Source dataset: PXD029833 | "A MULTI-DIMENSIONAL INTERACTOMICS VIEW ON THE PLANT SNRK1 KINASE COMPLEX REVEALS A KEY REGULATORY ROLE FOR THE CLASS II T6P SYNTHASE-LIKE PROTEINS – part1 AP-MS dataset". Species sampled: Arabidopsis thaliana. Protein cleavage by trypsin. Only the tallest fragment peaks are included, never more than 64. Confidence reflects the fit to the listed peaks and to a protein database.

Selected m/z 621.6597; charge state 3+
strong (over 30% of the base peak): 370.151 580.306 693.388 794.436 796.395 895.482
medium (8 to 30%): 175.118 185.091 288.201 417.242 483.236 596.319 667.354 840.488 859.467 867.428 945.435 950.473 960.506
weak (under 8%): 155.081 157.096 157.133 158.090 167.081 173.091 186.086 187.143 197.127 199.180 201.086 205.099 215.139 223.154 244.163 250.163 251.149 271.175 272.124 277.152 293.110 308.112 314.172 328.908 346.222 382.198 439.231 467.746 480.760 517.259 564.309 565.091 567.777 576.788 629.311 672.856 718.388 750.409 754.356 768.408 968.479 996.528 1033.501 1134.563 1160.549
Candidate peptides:
1. TMHLLAEATTTLYELR (99%)
Mass error: -1.9 ppm
Protein: Nuclear nucleic acid-binding protein C1D (At5g25080, A0A178UE81)
Location: 61-76
Organism: Arabidopsis thaliana
Residues the ladder does not order: T1-H3
What each peak is: 155.081 is AT-H2O internal | 158.090 is y1-NH3 | 173.091 is AT internal | 175.118 is y1 | 187.143 is TL-CO internal | 197.127 is TL-H2O internal | 201.086 is AE internal | 205.099 is a2 | 215.139 is TL internal | 223.154 is HL-CO internal | 251.149 is HL internal | 271.175 is y2-NH3 | 272.124 is AEA internal | 277.152 is LY internal | 288.201 is y2 | 293.110 is YE internal | 370.151 is b3 | 417.242 is y3 | 483.236 is b4 | 576.788 is b11-H2O^2 | 580.306 is y4 | 596.319 is b5 | 667.354 is b6 | 693.388 is y5 | 794.436 is y6 | 796.395 is b7 | 867.428 is b8 | 895.482 is y7 | 950.473 is b9-H2O | 968.479 is b9 | 996.528 is y8